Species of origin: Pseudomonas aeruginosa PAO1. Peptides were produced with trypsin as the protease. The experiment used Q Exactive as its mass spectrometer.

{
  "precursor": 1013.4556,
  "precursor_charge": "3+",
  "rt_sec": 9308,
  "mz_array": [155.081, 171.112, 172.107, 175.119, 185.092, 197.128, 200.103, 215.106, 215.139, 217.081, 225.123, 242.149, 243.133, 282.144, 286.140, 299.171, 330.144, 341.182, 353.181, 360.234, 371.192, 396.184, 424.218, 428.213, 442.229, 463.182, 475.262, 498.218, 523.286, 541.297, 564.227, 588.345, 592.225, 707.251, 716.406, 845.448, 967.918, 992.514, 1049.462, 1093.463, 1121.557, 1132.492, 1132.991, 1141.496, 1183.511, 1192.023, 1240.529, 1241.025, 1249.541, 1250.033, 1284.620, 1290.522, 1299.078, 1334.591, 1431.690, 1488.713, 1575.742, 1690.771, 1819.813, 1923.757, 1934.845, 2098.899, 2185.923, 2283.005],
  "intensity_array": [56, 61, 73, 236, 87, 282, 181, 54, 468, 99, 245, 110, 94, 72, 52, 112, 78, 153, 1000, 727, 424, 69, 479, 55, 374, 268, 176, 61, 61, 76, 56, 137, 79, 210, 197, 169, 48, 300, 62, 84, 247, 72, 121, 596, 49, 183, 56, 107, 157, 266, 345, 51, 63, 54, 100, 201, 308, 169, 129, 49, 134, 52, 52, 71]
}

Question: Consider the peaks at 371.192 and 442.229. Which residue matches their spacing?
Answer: The interval measures 71.037 and matches alanine (A), residue mass 71.037.

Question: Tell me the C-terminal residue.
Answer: Arginine (R).

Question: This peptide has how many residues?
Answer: Peptide length = 26 residues.

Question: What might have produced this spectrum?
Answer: EIQAVDTPSYDEDSGFYEFEQLDGKR 99%

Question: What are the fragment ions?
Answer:
175.119,y(1)
360.234,y(3)
475.262,y(4)
588.345,y(5)
716.406,y(6)
845.448,y(7)
992.514,y(8)
1121.557,y(9)
1284.620,y(10)
1431.690,y(11)
1488.713,y(12)
1575.742,y(13)
1690.771,y(14)
1819.813,y(15)
1934.845,y(16)
967.918,y(16) 2+
1049.462,y(17) 2+
1141.496,y(19) 2+
1192.023,y(20) 2+
1249.541,y(21) 2+
1299.078,y(22) 2+
1334.591,y(23) 2+
243.133,b(2)
371.192,b(3)
442.229,b(4)
541.297,b(5)
172.107,y(3)-NH3 2+
1132.492,y(19)-H2O 2+
1132.991,y(19)-NH3 2+
1183.511,y(20)-NH3 2+
1240.529,y(21)-H2O 2+
1241.025,y(21)-NH3 2+
225.123,b(2)-H2O
353.181,b(3)-H2O
424.218,b(4)-H2O
523.286,b(5)-H2O
215.139,a(2)
171.112,internal AV
185.092,internal PS
200.103,internal QA
217.081,internal DT
242.149,internal IQ
286.140,internal AVD
299.171,internal QAV
463.182,internal PSYD
592.225,internal PSYDE
707.251,internal PSYDED
1250.033,y(21) 2+ isotope

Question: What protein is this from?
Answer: Lipoprotein YgdI/YgdR-like SH3-like domain-containing protein (PA3031, G3XCW5), residues 34 to 59.

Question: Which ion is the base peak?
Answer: The ion at m/z 353.181 is b(3)-H2O, corresponding to the first 3 residues (EIQ), charge 1+ after loss of water.